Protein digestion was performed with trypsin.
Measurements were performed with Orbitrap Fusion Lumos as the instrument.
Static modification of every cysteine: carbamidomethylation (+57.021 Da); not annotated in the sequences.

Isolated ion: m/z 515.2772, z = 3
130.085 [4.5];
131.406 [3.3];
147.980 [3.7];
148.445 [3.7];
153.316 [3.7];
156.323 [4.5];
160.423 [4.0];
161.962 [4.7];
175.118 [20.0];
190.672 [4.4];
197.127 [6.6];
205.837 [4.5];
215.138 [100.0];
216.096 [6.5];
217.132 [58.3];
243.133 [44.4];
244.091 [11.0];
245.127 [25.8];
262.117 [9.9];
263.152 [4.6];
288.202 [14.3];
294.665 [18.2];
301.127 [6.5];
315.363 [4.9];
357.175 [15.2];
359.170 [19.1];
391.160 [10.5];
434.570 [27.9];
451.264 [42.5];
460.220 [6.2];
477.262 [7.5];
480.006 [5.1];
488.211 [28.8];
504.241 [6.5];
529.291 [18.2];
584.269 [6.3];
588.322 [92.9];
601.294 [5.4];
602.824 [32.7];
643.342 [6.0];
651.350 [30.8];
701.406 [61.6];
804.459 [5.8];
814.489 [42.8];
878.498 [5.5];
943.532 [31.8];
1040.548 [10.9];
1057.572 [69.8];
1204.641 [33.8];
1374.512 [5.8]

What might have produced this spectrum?
IEPFNELIHYIR (near certain)

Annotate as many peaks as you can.
175.118 -> y1; 215.138 -> a2; 216.096 -> int(NE-CO); 217.132 -> int(PF-CO); 243.133 -> b2; 244.091 -> int(NE); 245.127 -> int(PF); 262.117 -> int(FN); 288.202 -> y2; 294.665 -> y4++; 301.127 -> int(HY); 357.175 -> int(NEL); 359.170 -> int(PFN); 391.160 -> int(FNE); 434.570 -> y10+++; 451.264 -> y3; 488.211 -> int(EPFN); 504.241 -> int(FNEL); 529.291 -> y8++; 584.269 -> b5-NH3; 588.322 -> y4; 601.294 -> b5; 602.824 -> y9++; 651.350 -> y10++; 701.406 -> y5; 814.489 -> y6; 943.532 -> y7; 1040.548 -> y8-NH3; 1057.572 -> y8; 1204.641 -> y9